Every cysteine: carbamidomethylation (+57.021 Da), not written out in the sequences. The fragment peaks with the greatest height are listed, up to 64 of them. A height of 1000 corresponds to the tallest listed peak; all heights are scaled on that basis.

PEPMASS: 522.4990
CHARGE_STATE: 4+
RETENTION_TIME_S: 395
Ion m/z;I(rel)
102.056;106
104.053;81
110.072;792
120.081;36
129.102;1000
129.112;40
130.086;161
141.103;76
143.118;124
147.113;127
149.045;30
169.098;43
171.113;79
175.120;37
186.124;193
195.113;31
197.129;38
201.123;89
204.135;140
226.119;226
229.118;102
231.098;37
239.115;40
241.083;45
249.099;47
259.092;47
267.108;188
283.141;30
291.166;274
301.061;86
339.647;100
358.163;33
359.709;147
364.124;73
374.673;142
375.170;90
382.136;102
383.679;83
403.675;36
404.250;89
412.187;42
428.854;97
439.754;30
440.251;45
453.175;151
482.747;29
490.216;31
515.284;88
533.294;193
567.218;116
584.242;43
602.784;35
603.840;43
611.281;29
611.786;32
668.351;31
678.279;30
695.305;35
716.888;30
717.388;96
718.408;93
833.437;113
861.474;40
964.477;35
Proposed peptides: {"HEDANKAVEEMN(deam)GKEISGK": 0.99}
Mods: deamidation on N12
Molecular formula: C85H139N25O34S
Calculated monoisotopic mass: 2085.9637 Da
Precursor mass error: +1.5 ppm
Backbone bonds with an ion: 15 of 18
Explained peaks: 147.113 [y1] | 204.135 [y2] | 291.166 [y3] | 404.250 [y4] | 533.294 [y5] | 718.408 [y7] | 359.709 [y7(2+)] | 833.437 [y8] | 964.477 [y9] | 482.747 [y9(2+)] | 611.786 [y11(2+)] | 267.108 [b2] | 382.136 [b3] | 453.175 [b4] | 567.218 [b5] | 695.305 [b6] | 383.679 [b7(2+)] | 375.170 [b10(3+)] | 129.102 [y1-H2O] | 130.086 [y1-NH3] | 186.124 [y2-H2O] | 515.284 [y5-H2O] | 602.784 [y11-H2O(2+)] | 249.099 [b2-H2O] | 364.124 [b3-H2O] | 678.279 [b6-NH3] | 339.647 [b6-NH3(2+)] | 374.673 [b7-H2O(2+)] | 239.115 [a2] | 143.118 [int(AV-CO)] | 171.113 [int(AV)] | 201.123 [int(IS)] | 229.118 [int(VE)] | 231.098 [int(EE-CO)] | 241.083 [int(EE-H2O)] | 259.092 [int(EE)] | 358.163 [int(VEE)] | 102.056 [imm E] | 104.053 [imm M] | 110.072 [imm H]

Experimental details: Source species: Homo sapiens. Digested with trypsin. The technique used to fragment the peptides was HCD.